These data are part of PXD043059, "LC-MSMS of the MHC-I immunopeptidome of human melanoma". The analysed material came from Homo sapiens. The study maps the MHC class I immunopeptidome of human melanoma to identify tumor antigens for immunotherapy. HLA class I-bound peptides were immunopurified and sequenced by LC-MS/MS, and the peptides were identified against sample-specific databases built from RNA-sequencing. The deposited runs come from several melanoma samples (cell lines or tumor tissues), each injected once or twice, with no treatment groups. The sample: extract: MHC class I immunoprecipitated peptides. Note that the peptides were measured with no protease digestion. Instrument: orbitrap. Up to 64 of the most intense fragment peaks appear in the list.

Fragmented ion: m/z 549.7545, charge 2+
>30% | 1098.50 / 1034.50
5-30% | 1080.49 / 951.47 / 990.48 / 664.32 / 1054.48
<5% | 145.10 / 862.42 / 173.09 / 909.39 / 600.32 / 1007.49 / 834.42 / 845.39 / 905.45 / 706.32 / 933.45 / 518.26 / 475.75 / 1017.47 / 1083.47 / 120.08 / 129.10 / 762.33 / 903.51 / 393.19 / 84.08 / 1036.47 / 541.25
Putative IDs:
- TAFDRDRAM[Oxidation] (strong, 90%)
Elemental formula: C44H71N15O16S; Mass error: +1.9 ppm; Backbone bonds with an ion: 5 of 8; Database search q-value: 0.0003; Protein match: E3 ubiquitin-protein ligase TRIP12 (TRIP12, Q14669); Species: Homo sapiens; Observed mass: 1097.494 Da; Residues whose order the peaks leave open: T1-A2, F3-D4, R5-D6
Matched peaks: y3 (393.19) | y5 (664.32) | b2 (173.09) | b6 (706.32) | b7 (862.42) | b8 (933.45) | y5-CH4SO (600.32) | y6-NH3 (762.33) | y7-NH3 (909.39) | b7-NH3 (845.39) | a2 (145.10) | a7 (834.42) | p-NH3++ (541.25) | p (1098.50) | imm F (120.08)